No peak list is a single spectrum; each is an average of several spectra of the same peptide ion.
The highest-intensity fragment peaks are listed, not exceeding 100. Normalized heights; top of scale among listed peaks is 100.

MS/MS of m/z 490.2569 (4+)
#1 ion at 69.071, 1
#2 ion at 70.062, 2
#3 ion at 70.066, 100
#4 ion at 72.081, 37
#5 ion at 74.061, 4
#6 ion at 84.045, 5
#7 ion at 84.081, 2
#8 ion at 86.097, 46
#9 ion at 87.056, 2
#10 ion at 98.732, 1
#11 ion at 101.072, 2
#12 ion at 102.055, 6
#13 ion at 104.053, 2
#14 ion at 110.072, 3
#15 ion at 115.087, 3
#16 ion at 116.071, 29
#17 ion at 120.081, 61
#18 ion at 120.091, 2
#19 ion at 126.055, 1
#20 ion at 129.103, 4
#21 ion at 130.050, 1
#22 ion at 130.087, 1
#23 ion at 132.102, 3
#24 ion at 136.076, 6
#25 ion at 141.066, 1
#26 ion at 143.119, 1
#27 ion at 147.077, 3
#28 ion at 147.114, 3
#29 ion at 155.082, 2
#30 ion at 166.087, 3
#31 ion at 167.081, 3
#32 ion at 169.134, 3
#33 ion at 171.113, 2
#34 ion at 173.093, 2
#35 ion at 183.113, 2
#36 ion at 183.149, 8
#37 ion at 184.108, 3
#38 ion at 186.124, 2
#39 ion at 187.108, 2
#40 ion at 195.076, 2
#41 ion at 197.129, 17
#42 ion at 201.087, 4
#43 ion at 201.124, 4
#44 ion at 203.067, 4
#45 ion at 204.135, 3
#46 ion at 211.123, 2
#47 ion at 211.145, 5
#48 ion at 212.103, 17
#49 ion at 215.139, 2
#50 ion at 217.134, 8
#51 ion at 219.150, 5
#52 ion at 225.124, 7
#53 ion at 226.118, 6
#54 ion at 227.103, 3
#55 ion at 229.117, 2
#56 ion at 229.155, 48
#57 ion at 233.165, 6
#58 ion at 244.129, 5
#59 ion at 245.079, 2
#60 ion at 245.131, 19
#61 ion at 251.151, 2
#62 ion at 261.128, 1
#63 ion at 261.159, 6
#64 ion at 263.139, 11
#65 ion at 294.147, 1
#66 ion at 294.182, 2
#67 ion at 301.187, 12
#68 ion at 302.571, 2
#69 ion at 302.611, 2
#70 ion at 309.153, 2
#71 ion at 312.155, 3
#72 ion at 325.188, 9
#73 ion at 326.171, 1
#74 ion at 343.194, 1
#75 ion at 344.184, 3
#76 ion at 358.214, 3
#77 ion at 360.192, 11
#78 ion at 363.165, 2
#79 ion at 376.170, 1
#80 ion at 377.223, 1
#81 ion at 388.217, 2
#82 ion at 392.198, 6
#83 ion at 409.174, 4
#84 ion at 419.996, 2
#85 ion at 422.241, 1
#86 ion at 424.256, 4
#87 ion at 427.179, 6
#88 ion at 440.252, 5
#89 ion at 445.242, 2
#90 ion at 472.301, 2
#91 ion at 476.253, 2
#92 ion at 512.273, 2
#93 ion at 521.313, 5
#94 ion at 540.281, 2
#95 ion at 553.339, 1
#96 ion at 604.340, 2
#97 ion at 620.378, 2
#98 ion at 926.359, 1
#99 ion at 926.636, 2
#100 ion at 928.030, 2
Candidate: FLSQPFFVAEVFTGSPGK
Reliability: 90%
Alternatives: n/a
Mods: none; Formula: C95H136N20O25; Bond coverage: 7 of 17; Protein: ATP synthase subunit beta (atpD, P0ABB4); Taxon: Escherichia coli; Order not fixed by the main ion series: F1-L2, S3-Q4, P5-T13
Annotation: 70.066 -> imm. P, 72.081 -> imm. V, 74.061 -> y_1++, 84.045 -> imm. E-H2O, 84.081 -> imm. K-NH3, 86.097 -> imm. L/I, 101.072 -> imm. Q, 102.055 -> imm. E, 120.081 -> imm. F, 129.103 -> y_1-H2O+, 130.087 -> y_1-NH3+, 143.119 -> int. VA-CO, 147.114 -> y_1+, 155.082 -> int. PG, 171.113 -> int. VA, 173.093 -> int. AE-CO, 183.113 -> int. LS-H2O, 186.124 -> y_2-H2O+, 187.108 -> y_2-NH3+, 201.087 -> int. AE, 201.124 -> int. LS, 204.135 -> y_2+, 217.134 -> int. PF-CO, 226.118 -> int. QP, 229.117 -> int. EV, 233.165 -> a_2+, 245.131 -> int. PF, 261.159 -> b_2+, 301.187 -> y_3+, 388.217 -> y_4+, 392.198 -> int. PFF, 445.242 -> y_5+, 476.253 -> b_4+

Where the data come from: This sample is of Escherichia coli origin. Fragmentation | HCD.